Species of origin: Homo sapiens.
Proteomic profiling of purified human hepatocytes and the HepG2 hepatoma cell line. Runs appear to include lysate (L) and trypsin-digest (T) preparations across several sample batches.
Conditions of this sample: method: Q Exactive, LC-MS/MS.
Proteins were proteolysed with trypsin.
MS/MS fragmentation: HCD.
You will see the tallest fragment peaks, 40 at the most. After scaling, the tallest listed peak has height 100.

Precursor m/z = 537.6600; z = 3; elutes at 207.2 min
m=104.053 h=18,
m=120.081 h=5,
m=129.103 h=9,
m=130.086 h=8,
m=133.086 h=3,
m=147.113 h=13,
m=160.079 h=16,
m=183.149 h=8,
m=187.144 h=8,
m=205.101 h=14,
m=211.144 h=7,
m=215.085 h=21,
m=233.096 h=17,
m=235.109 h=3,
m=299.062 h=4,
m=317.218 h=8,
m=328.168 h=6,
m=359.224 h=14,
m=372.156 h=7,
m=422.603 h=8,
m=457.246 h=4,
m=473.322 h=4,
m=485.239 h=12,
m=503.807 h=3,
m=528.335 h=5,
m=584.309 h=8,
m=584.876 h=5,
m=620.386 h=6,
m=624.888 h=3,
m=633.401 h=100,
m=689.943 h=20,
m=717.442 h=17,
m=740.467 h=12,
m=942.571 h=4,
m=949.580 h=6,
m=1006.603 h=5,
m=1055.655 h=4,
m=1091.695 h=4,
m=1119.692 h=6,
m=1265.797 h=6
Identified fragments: 147.113 (y1) | 317.218 (y3) | 942.571 (y8) | 1055.655 (y9) | 528.335 (y9^2) | 584.876 (y10^2) | 1265.797 (y11) | 633.401 (y11^2) | 422.603 (y11^3) | 689.943 (y12^2) | 740.467 (y13^2) | 233.096 (b2) | 129.103 (y1-H2O) | 130.086 (y1-NH3) | 624.888 (y11-NH3^2) | 215.085 (b2-H2O) | 328.168 (b3-H2O) | 205.101 (a2) | 183.149 (internal-IP-CO) | 211.144 (internal-IP) | 104.053 (immonium M)
Possible peptides:
1) MTIPLLVRQIEGLK - very strong
Modified residues: none | Molecular formula: C73H131N19O19S | Explained intensity: 69% | Bonds covered: 8 of 13 | Precursor neutral mass: 1609.958 Da